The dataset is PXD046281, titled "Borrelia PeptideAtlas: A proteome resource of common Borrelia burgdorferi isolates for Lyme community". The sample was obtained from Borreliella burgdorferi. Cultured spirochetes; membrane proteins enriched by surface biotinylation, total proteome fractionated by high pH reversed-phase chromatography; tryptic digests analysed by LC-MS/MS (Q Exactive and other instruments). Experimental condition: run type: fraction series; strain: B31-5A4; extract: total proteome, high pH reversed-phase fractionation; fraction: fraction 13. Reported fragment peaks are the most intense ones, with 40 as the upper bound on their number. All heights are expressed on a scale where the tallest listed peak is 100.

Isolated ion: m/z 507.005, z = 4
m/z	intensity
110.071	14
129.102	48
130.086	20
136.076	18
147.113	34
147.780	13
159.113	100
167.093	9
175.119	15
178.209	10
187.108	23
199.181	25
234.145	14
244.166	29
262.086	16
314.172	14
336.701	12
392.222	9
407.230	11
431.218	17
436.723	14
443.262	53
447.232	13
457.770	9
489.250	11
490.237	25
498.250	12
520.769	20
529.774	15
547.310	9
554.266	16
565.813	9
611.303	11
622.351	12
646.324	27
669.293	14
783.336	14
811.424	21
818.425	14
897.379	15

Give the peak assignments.
147.113 y1; 244.166 y2; 407.230 y3; 554.266 y4; 669.293 y5; 783.336 y6; 897.379 y7; 187.108 b2; 129.102 y1-18; 130.086 y1-17; 159.113 a2; 136.076 Imm-Y

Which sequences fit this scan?
SVENSKKEIINNDM[Oxidation]YPK 99%

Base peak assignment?
m/z 159.113 corresponds to a2, i.e. the first 2 residues (SV), charge 1+, minus CO.

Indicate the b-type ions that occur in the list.
b2.